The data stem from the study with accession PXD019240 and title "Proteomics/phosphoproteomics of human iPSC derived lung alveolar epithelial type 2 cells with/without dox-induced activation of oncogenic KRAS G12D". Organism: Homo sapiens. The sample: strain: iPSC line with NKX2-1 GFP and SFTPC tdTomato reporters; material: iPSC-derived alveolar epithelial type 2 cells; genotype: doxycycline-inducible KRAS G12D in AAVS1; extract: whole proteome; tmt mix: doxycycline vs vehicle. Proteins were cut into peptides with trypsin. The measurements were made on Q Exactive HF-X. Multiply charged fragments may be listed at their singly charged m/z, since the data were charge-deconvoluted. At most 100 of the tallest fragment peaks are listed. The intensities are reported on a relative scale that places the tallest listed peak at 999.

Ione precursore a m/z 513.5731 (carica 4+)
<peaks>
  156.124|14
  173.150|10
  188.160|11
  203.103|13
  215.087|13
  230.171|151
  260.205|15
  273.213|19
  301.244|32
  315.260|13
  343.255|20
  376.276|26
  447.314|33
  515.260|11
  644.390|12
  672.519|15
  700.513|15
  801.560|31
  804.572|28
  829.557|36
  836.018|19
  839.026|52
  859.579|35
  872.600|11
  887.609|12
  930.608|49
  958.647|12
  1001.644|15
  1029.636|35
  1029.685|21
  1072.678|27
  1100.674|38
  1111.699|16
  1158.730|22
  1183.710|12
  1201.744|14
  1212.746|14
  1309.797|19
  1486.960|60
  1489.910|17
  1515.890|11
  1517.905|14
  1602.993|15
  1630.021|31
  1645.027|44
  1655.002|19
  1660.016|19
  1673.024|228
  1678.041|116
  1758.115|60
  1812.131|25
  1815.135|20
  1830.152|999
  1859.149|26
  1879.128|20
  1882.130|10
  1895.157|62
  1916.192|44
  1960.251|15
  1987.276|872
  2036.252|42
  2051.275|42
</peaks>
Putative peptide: (tmt)-LK(tmt)EEAAM(ox)K(tmt)AK(tmt)
Estimated confidence: probable
Modified residues: a TMT 6/10/11-plex tag on the N-terminus, a TMT 6/10/11-plex tag on K2, oxidation on M7, a TMT 6/10/11-plex tag on K8 and a TMT 6/10/11-plex tag on K10
Error: +0.1 ppm
Matched intensity: 17%
Backbone bonds with an ion: 8 of 9
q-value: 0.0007
From protein: Protein FAM162A (FAM162A, Q96A26)
Location: 143-152
Order not shown by the fragments: E4-A5
Identified fragments: [(230.17, "intact tag"), (1645.03, "y9-CH4SO"), (2051.28, "prec"), (1100.67, "b6"), (829.56, "b3"), (1029.64, "b5"), (447.31, "y2"), (801.56, "a3"), (804.57, "y3"), (1072.68, "a6"), (376.28, "y1"), (1158.73, "y7-CH4SO"), (1029.69, "y6-CH4SO"), (343.26, "b1"), (700.51, "b2"), (672.52, "a2"), (1001.64, "a5"), (315.26, "a1"), (1183.71, "b7-CH4SO"), (887.61, "y4-CH4SO"), (958.65, "y5-CH4SO")]